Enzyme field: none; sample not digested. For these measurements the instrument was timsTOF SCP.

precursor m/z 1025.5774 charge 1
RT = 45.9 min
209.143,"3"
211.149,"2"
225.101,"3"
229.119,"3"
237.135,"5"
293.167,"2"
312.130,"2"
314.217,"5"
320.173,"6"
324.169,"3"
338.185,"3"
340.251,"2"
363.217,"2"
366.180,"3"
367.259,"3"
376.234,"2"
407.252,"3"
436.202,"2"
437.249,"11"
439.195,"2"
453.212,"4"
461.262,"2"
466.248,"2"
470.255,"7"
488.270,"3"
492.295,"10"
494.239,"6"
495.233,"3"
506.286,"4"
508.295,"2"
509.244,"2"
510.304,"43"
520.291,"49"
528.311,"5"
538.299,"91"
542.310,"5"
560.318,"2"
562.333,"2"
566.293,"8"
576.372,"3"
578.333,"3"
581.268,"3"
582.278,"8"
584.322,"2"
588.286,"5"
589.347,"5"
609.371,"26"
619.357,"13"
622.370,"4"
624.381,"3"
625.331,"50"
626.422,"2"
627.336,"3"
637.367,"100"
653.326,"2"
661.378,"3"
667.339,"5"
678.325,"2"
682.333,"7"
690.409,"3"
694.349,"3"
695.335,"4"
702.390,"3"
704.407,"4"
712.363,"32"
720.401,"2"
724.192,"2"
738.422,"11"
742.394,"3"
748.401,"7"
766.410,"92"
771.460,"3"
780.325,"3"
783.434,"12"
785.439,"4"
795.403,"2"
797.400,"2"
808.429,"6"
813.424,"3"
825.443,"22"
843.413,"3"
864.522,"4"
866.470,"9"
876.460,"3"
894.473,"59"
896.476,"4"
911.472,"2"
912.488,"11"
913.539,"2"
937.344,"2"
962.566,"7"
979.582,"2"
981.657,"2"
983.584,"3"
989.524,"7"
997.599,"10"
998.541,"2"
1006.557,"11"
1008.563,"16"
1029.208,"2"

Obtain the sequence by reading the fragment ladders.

For precursor m/z 1025.5774 and charge 1+: neutral mass 1024.570 Da.

y-ion ladder, read starting at the C-terminus, from H2O plus a proton (19.018):
y ion 488.270: +469.252 = residues not identified by this step
y ion 625.331: +137.061 = H
y ion 712.363: +87.032 = S
y ion 825.443: +113.080 = L/I
Going from the last y ion to the whole peptide (MH+): 200.13 = possibly L/I + S, or T + V (order not shown)

b series | from N-terminus | start H+ (1.007):
b ion 538.299: +537.292 = residues not identified by this step
b ion 637.367: +99.068 = V
b ion 766.410: +129.043 = E
b ion 894.473: +128.063 = Q
Gap between the last b ion and the whole peptide (MH+, less water): 113.09 = L/I

Together the steps give [200.13 Da]LSHVEQL, with each open stretch written as its mass. Each L may be isoleucine.

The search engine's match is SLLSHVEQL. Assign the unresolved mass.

Gap 200.13 -> SL (200.116)
Total: 1024.555 Da calculated, 1024.570 Da from the precursor.

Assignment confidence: 99%
Fragment matches: 209.143 [int HV-CO]; 225.101 [int SH]; 229.119 [int VE]; 237.135 [int HV]; 320.173 [int LSH-H2O]; 324.169 [int SHV]; 338.185 [int LSH]; 366.180 [int HVE]; 437.249 [int LSHV]; 453.212 [int SHVE]; 470.255 [y4-H2O+]; 488.270 [y4+]; 494.239 [int HVEQ]; 510.304 [a5+]; 520.291 [b5-H2O+]; 538.299 [b5+]; 609.371 [a6+]; 619.357 [b6-H2O+]; 625.331 [y5+]; 637.367 [b6+]; 694.349 [y6-H2O+]; 695.335 [y6-NH3+]; 712.363 [y6+]; 738.422 [a7+]; 748.401 [b7-H2O+]; 766.410 [b7+]; 825.443 [y7+]; 866.470 [a8+]; 876.460 [b8-H2O+]; 894.473 [b8+]